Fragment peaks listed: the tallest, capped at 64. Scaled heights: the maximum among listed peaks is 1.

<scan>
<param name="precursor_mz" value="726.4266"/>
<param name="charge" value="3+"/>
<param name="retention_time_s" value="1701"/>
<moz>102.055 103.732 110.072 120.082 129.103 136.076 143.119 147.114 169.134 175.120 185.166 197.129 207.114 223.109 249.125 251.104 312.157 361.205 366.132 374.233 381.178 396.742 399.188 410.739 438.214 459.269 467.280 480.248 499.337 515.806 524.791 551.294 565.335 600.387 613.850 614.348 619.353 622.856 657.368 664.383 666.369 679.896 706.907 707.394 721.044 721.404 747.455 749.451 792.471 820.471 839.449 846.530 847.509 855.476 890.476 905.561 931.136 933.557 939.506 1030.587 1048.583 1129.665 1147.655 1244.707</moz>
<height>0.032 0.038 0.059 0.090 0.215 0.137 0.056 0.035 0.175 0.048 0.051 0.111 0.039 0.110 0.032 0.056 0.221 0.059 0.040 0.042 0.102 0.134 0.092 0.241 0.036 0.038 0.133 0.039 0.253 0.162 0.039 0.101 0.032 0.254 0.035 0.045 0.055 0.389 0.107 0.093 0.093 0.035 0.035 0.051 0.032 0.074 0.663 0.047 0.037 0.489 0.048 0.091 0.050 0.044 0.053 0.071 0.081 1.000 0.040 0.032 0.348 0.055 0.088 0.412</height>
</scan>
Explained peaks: 110.072 (imm. H); 120.082 (imm. F); 129.103 (y1-H2O); 147.114 (y1); 169.134 (internal PV-CO); 197.129 (internal PV); 249.125 (internal FT); 312.157 (internal PVD); 361.205 (b7 2+); 374.233 (y6 2+); 399.188 (internal PVDS); 410.739 (b8 2+); 438.214 (b4); 467.280 (b9 2+); 499.337 (y4); 515.806 (b10 2+); 524.791 (y9 2+); 551.294 (b5); 565.335 (b11 2+); 600.387 (y5); 613.850 (b12-H2O 2+); 614.348 (b12-NH3 2+); 622.856 (b12 2+); 657.368 (b13-H2O 2+); 664.383 (b6); 666.369 (b13 2+); 706.907 (b14-H2O 2+); 707.394 (b14-NH3 2+); 721.404 (b7); 747.455 (y6); 792.471 (a8); 820.471 (b8); 846.530 (y7); 905.561 (a9); 933.557 (b9); 1048.583 (y9); 1129.665 (b11); 1147.655 (y10); 1244.707 (b12)
Candidate sequences:
#1 KGDHIIGVIPVDSVFTPVRK (0.99)
Modifications: none
Formula: C100H165N27O27
Theoretical neutral mass: 2176.2368 Da
Precursor error: +9.7 ppm
Cleavages seen: 14 of 19
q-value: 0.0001
Precursor neutral mass: 2176.258 Da

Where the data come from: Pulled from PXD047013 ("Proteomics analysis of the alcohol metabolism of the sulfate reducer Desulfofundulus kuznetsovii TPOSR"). Sample from Desulfofundulus sp. TPOSR. Sample details: strain: TPOSR (DSM 110707); genome: GCF_011393055.1; material: cells; treatment: lactate (20 mM) as electron donor; time: mid-exponential phase. Enzymatic digestion was performed using trypsin. For these measurements the instrument was Orbitrap Exploris 480 and fragmentation was done by HCD.